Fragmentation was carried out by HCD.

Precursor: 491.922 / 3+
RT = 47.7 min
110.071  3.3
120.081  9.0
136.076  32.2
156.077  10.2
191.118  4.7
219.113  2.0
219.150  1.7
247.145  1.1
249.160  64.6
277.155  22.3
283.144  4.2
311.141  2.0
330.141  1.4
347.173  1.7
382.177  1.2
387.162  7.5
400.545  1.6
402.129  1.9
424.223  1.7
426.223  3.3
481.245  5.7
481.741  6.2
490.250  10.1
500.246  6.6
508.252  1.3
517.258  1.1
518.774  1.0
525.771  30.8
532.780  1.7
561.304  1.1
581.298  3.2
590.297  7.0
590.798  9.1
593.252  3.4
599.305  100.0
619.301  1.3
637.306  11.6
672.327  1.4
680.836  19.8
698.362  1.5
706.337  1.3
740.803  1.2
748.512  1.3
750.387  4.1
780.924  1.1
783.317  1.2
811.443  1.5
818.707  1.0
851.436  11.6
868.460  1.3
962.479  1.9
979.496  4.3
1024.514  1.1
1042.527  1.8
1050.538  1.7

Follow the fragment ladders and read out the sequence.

Charge 3+ and m/z 491.922 put the neutral mass of the precursor at 1472.744 Da.

Starting from water plus a proton (19.018), the y series reads from the C-terminus:
y1 156.077: +137.059 = H
y3 330.141: +174.064 = a gap consistent with S + S
y4 387.162: +57.021 = G
y5 500.246: +113.084 = L/I
y6 637.306: +137.060 = H
y7 750.387: +113.081 = L/I
y8 851.436: +101.049 = T
y9 979.496: +128.060 = Q
y10 1050.538: +71.042 = A
MH+ - last y ion: 423.21 = a gap of unknown composition

Take a proton (1.007) as the start and read the b series from the N-terminus:
b2 277.155: +276.148 = maybe L/I + Y; order not shown
b3 424.223: +147.068 = F

Reading, N- to C-terminus: <gap 276.148>FAQTLHLG<gap 174.064>H (unresolved stretches are given as masses). Each L may be isoleucine.

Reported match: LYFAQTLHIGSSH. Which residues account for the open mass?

LY accounts for the 276.148 gap (calc. 276.147).
SS accounts for the 174.064 gap (calc. 174.064).
Calculated mass 1472.741 Da; observed 1472.744 Da.

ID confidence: 99%
Peak assignments: y1 +H at 156.077, y3 +SS at 330.141, y4 +G at 387.162, y5 +I at 500.246, y6 +H at 637.306, y7 +L at 750.387, y8 +T at 851.436, y8(2+) at 426.223, y9 +Q at 979.496, y9(2+) at 490.250, y10 +A at 1050.538, y10(2+) at 525.771, y11(2+) +F at 599.305, y12(2+) +Y at 680.836, b2 +LY at 277.155, b3 +F at 424.223, y9-NH3 at 962.479, y9-H2O(2+) at 481.245, y9-NH3(2+) at 481.741, y10-NH3(2+) at 517.258, y11-H2O(2+) at 590.297, y12-NH3(2+) at 672.327, a2 at 249.160, int(FA-CO) at 191.118, int(FA) at 219.113, int(YF-CO) at 283.144, int(YF) at 311.141, int(FAQ) at 347.173, int(YFA) at 382.177, immonium H at 110.071, immonium F at 120.081, immonium Y at 136.076, y11-H2O(2+)+i at 590.798